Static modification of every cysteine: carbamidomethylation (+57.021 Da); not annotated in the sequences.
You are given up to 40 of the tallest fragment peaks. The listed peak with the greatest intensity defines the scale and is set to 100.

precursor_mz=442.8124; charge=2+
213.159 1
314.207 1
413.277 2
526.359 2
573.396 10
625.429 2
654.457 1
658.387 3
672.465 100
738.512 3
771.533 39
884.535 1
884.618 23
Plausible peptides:
  IVVK[hydroxyisobutyryl]VLK | 0.90
Elemental formula: C43H81N9O10 | Theoretical neutral mass: 883.6106 Da | Precursor mass error: -0.4 ppm | Matched intensity: 97% | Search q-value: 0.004 | Residues the ladder does not order: none
Matched peaks: 573.396 (y4); 672.465 (y5); 771.533 (y6); 213.159 (b2); 526.359 (b4); 625.429 (b5); 738.512 (b6); 884.618 (p); 314.207 (internal VK[hydroxyisobutyryl]); 413.277 (internal VVK[hydroxyisobutyryl])

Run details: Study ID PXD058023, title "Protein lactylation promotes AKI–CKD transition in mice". Origin (species): Mus musculus. Experimental condition: material: kidney. Digested with trypsin. Acquisition instrument: timsTOF Pro. Processing: isotope clusters collapsed and converted to charge 1; other peaks left as measured.